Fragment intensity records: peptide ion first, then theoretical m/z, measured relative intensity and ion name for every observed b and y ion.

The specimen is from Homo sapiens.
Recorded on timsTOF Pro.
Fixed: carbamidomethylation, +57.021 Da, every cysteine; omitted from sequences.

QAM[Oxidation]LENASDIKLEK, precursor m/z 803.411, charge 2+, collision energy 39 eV
347.138,1000 <b3> / 460.222,805 <b4> / 517.334,792 <y4> / 630.419,976 <y5> / 745.445,561 <y6>
832.477,695 <y7> / 903.515,122 <y8> / 1017.557,378 <y9> / 1146.600,122 <y10>

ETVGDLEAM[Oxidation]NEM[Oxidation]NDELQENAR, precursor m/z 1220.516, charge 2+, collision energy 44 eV
360.199,932 <y3> / 489.242,644 <y4> / 502.214,877 <b5> / 617.300,712 <y5> / 730.384,329 <y6>
859.427,1000 <y7> / 1205.499,274 <b11> / 1235.532,137 <y10>

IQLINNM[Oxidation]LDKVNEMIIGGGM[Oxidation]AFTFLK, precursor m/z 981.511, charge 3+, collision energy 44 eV
242.150,737 <b2> / 260.197,707 <y2> / 355.234,748 <b3> / 407.265,455 <y3> / 437.231,323 <y7²⁺>
468.318,636 <b4> / 508.313,212 <y4> / 579.305,778 <y11²⁺> / 655.381,101 <y5> / 706.882,485 <b12²⁺>
726.419,515 <y6> / 771.403,525 <b13²⁺> / 836.923,455 <b14²⁺> / 843.439,323 <b7> / 893.466,697 <b15²⁺>
930.475,121 <y8> / 950.008,232 <b16²⁺> / 956.523,485 <b8> / 978.518,596 <b17²⁺> / 987.497,101 <y9>
994.005,788 <y18²⁺> / 1044.518,1000 <y10> / 1071.550,344 <b9> / 1109.057,303 <b20²⁺> / 1157.602,565 <y11>
1181.086,869 <y21²⁺> / 1199.645,252 <b10> / 1238.108,838 <y22²⁺> / 1268.634,252 <b23²⁺> / 1270.686,252 <y12>
1294.650,626 <y23²⁺> / 1298.714,404 <b11> / 1351.192,667 <y24²⁺>

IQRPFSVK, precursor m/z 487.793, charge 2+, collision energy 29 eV
242.150,87 <b2> / 246.181,78 <y2> / 333.213,110 <y3> / 398.251,675 <b3> / 480.282,92 <y4>
495.304,69 <b4> / 577.334,221 <y5> / 642.372,363 <b5> / 729.404,1000 <b6> / 733.436,310 <y6>
828.473,460 <b7> / 861.494,275 <y7>

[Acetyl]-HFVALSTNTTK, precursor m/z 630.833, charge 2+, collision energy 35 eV
248.160,1000 <y2> / 327.145,979 <b2> / 349.208,178 <y3> / 426.214,616 <b3> / 463.251,178 <y4>
497.251,575 <b4> / 564.299,281 <y5> / 610.335,651 <b5> / 651.331,452 <y6> / 697.367,185 <b6>
764.415,390 <y7> / 798.414,514 <b7> / 835.452,952 <y8> / 912.457,151 <b8> / 934.520,973 <y9>
1013.505,651 <b9> / 1081.589,390 <y10> / 1114.553,363 <b10>

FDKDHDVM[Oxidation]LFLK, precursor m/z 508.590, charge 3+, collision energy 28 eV
260.197,428 <y2> / 263.103,505 <b2> / 322.145,423 <b5²⁺> / 379.659,1000 <b6²⁺> / 407.265,269 <y3>
429.193,698 <b7²⁺> / 502.711,632 <b8²⁺> / 506.225,357 <b4> / 509.773,439 <y8²⁺> / 520.349,286 <y4>
559.253,467 <b9²⁺> / 567.287,121 <y9²⁺> / 631.334,456 <y10²⁺> / 632.787,308 <b10²⁺> / 643.283,269 <b5>
667.385,489 <y5> / 688.848,824 <y11²⁺> / 689.329,450 <b11²⁺> / 758.310,302 <b6> / 766.453,247 <y6>
857.379,247 <b7> / 881.480,286 <y7> / 1004.414,66 <b8> / 1018.539,330 <y8> / 1117.498,264 <b9>
1133.566,247 <y9>

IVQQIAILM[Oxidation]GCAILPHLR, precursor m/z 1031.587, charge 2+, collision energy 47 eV
288.203,84 <y2> / 425.262,132 <y3> / 469.277,536 <b4> / 522.315,1000 <y4> / 582.361,497 <b5>
635.399,487 <y5> / 653.398,410 <b6> / 748.483,158 <y6> / 766.482,497 <b7> / 819.520,84 <y7>
879.566,139 <b8> / 979.551,213 <y8> / 1026.602,152 <b9> / 1036.572,216 <y9> / 1083.623,161 <b10>
1183.607,81 <y10> / 1243.654,32 <b11> / 1296.692,81 <y11> / 1314.691,68 <b12> / 1409.776,35 <y12>
1480.813,84 <y13>

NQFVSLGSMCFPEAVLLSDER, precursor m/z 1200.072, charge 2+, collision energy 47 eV
419.188,1000 <y3> / 489.246,303 <b4> / 506.221,658 <y4> / 576.278,421 <b5> / 831.457,145 <y7>

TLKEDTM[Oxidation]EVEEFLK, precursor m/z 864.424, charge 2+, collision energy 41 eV
260.197,450 <y2> / 343.234,928 <b3> / 407.265,522 <y3> / 472.277,856 <b4> / 536.308,729 <y4>
587.304,838 <b5> / 665.350,514 <y5> / 688.351,414 <b6> / 764.419,414 <y6> / 835.387,324 <b7>
893.461,414 <y7> / 964.429,487 <b8> / 1040.497,333 <y8> / 1063.498,99 <b9> / 1141.545,1000 <y9>
1192.540,387 <b10> / 1256.572,423 <y10> / 1321.583,99 <b11> / 1385.614,396 <y11> / 1468.651,406 <b12>

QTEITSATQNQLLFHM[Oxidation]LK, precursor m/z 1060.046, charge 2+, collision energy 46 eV
407.232,438 <y3> / 472.240,912 <b4> / 544.291,1000 <y4> / 691.360,965 <y5> / 731.357,842 <b7>
804.444,912 <y6> / 1159.629,175 <y9> / 1287.688,737 <y10> / 1428.733,965 <b13> / 1546.805,193 <y13>

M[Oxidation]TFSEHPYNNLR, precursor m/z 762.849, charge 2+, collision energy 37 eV
249.090,297 <b2> / 288.203,184 <y2> / 396.159,172 <b3> / 402.246,239 <y3> / 483.191,213 <b4>
516.289,193 <y4> / 612.233,268 <b5> / 679.352,218 <y5> / 749.292,360 <b6> / 776.405,1000 <y6>
913.464,255 <y7> / 1009.408,201 <b8> / 1042.506,59 <y8> / 1129.538,42 <y9> / 1276.607,264 <y10>
1377.655,88 <y11>

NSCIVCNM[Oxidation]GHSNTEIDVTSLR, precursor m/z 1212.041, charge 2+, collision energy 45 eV
375.235,815 <y3> / 476.283,1000 <y4> / 574.265,154 <b5> / 575.351,508 <y5> / 690.378,169 <y6>
803.462,769 <y7> / 1033.552,846 <y9> / 1147.595,600 <y10> / 1189.455,415 <b10> / 1390.530,185 <b12>
1428.708,154 <y13>

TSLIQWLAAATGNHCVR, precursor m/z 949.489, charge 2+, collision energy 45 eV
189.087,470 <b2> / 302.171,1000 <b3> / 415.255,396 <b4> / 434.218,664 <y3> / 543.314,343 <b5>
571.277,530 <y4> / 685.320,403 <y5> / 729.393,620 <b6> / 742.341,470 <y6> / 842.477,724 <b7>
843.389,485 <y7> / 913.514,157 <b8> / 914.426,888 <y8> / 984.551,82 <b9> / 985.463,470 <y9>
1055.588,552 <b10> / 1056.500,993 <y10> / 1169.584,530 <y11> / 1355.664,507 <y12> / 1483.722,381 <y13>

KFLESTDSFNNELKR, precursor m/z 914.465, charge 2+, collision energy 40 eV
276.171,635 <b2> / 303.214,284 <y2> / 389.255,878 <b3> / 416.298,297 <y3> / 518.297,729 <b4>
545.341,581 <y4> / 605.329,514 <b5> / 659.383,514 <y5> / 706.377,324 <b6> / 773.426,487 <y6>
821.404,1000 <b7> / 1007.527,689 <y8> / 1122.554,432 <y9> / 1169.547,487 <b10> / 1223.601,419 <y10>
1310.634,324 <y11> / 1439.676,378 <y12>